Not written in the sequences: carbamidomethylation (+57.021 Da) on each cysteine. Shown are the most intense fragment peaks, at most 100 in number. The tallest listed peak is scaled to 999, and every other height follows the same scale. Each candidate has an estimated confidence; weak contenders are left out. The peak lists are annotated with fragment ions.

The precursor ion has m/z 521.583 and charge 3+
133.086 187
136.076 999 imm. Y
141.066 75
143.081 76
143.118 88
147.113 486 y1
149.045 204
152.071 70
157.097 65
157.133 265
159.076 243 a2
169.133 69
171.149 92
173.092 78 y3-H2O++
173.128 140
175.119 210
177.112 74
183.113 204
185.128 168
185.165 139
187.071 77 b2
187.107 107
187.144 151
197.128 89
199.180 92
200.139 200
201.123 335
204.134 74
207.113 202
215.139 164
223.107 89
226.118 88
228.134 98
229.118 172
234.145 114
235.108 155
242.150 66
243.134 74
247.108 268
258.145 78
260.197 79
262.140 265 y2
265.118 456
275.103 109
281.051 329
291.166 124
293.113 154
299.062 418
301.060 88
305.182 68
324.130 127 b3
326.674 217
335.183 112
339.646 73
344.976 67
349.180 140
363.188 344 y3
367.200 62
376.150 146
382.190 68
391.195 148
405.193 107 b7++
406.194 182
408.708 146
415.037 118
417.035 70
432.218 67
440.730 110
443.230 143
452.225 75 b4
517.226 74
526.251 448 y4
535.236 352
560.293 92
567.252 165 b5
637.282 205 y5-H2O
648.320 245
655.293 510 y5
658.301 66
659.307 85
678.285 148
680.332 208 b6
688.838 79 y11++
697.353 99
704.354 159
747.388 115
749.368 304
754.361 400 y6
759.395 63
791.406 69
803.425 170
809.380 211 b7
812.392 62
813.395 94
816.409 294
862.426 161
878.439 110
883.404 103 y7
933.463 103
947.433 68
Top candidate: DAHKDIEVEYTDK (99%)
PTMs: none; Chemical formula: C67H103N17O26; Matched intensity: 31%; Backbone bonds with an ion: 11 of 12; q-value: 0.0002; Residues whose order the peaks leave open: D1-A2

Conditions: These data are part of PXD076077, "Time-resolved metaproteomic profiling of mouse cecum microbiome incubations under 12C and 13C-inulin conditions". Mouse cecal microbial communities were incubated anaerobically in diluted medium with inulin, either unlabeled or uniformly 13C-labeled, to trace substrate assimilation into proteins by proteomic stable isotope probing. Samples were taken over a 24-hour time course (0–24 h) with biological replicates and analysed by label-free metaproteomics. Enzyme used for proteolysis: trypsin. These are HCD spectra acquired on Orbitrap Fusion.